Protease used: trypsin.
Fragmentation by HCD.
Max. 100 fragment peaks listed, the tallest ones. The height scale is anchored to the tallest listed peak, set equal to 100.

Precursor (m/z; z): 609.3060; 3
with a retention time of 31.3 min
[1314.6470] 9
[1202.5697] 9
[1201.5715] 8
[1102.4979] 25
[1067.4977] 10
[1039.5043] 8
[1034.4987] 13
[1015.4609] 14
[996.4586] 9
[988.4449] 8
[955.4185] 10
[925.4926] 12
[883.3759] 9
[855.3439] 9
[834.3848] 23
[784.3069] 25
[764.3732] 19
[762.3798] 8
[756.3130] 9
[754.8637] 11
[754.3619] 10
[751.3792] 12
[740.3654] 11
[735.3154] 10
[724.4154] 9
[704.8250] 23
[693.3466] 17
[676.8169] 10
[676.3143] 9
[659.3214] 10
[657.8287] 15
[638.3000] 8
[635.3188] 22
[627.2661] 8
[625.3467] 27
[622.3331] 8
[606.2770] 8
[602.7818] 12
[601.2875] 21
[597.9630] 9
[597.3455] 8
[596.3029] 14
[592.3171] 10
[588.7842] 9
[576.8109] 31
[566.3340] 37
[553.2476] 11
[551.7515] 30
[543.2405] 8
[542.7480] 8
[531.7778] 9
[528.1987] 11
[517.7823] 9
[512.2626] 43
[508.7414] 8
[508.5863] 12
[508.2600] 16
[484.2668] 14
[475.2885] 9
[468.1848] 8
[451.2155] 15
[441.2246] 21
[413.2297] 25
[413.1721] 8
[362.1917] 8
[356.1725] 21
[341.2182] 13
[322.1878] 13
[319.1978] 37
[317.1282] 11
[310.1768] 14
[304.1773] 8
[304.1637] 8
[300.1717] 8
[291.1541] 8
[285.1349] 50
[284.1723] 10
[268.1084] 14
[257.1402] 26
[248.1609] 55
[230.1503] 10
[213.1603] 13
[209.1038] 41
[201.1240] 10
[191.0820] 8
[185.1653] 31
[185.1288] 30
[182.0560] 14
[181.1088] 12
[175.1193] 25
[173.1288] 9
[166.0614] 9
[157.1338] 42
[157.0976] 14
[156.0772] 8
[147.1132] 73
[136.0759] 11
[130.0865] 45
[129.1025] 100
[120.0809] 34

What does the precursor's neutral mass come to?
(m/z − 1.00728) × 3 = 1824.896 Da.

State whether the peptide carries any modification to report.
Yes, this peptide has carbamidomethylation on C13.

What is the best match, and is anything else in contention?
GVFHAIVSGGHEC[+57.0215]GVATK
Conf.: very high, 99%

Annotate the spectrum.
120.08,immonium F
129.10,a2
130.09,y1-NH3
147.11,y1
157.10,b2
157.13,AI-CO internal
181.11,HA-CO internal
185.13,AI internal
185.17,IV-CO internal
201.12,y4-NH3++
209.10,HA internal
213.16,IV internal
230.15,y2-H2O
248.16,y2
257.14,FH-CO internal
285.13,FH internal
304.16,b3
317.13,C[+57.0215]GV internal
319.20,y3
322.19,HAI internal
356.17,FHA internal
413.23,a4
441.22,b4
451.22,y8++
475.29,y5
484.27,a5
512.26,b5
531.78,b11++
542.75,y11-H2O++
543.24,y11-NH3++
551.75,y11++
596.30,b12++
601.29,y12++
625.35,b6
635.32,y6
657.83,y13++
676.31,b13++
676.82,b13++ iso1
693.35,y14++
704.83,b14++
724.42,b7
754.36,b15++
754.86,b15++ iso1
925.49,b10
1015.46,y10
1102.50,y11
1201.57,y12
1202.57,y12 iso1
1314.65,y13

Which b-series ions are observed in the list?
b2, b3, b4, b5, b6, b7, b10, b11, b12, b13, b14 and b15.

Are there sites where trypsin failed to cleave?
None present.

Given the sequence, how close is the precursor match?
That is an error of +1.1 ppm, since the calculated m/z is 609.3053.